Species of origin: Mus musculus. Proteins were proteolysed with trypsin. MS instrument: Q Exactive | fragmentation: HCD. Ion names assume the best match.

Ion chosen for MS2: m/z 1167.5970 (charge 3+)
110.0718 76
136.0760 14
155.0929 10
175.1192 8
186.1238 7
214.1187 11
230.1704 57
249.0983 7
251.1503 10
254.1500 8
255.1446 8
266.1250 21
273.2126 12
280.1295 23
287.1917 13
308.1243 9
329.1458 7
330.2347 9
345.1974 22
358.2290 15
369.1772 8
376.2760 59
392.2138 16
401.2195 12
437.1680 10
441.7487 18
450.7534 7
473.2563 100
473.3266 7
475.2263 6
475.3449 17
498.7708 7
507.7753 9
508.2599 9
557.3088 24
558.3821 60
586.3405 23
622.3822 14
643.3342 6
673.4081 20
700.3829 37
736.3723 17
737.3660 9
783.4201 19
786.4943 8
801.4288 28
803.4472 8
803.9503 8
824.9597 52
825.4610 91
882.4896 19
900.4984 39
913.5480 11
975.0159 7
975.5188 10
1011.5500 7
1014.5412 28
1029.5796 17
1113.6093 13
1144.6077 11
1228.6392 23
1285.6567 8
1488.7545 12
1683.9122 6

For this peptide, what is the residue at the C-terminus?
It is lysine (K).

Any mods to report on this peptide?
Yes. Present: a TMT 6/10/11-plex tag on the N-terminus, carbamidomethylation on C19, oxidation on M26 and a TMT 6/10/11-plex tag on K28.

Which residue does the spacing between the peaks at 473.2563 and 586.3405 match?
The two peaks differ by 113.0842; this matches leucine or isoleucine (L/I), residue mass 113.0841.

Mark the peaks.
376.2760 y(1) +K(+229.16)
475.3449 y(2) +V
622.3822 y(3) +M(+15.99)
287.1917 b(1) +(+229.16)-G
358.2290 b(2) +A
473.2563 b(3) +D
586.3405 b(4) +I
700.3829 b(5) +N
801.4288 b(6) +T
900.4984 b(7) +V
1014.5412 b(8) +N
1113.6093 b(9) +V
1228.6392 b(10) +D
1285.6567 b(11) +G
1683.9122 b(15)
975.0159 b(17)(2+) +HQ
558.3821 y(3)-64
673.4081 y(4)-64
786.4943 y(5)-64
1029.5796 y(7)-64
1144.6077 y(8)-64
1488.7545 y(11)-64
783.4201 b(6)-18
882.4896 b(7)-18
330.2347 a(2)
186.1238 int VN-28
214.1187 int VN
251.1503 int LH
266.1250 int HQ
329.1458 int NVD
110.0718 immonium H
230.1704 intact tag
975.5188 b(17)(2+) iso1

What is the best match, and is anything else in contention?
(+229.16)-GADINTVNVDGLTALHQAC(+57.02)IDENLDM(+15.99)VK(+229.16)
Conf.: 99%
Not ruled out: none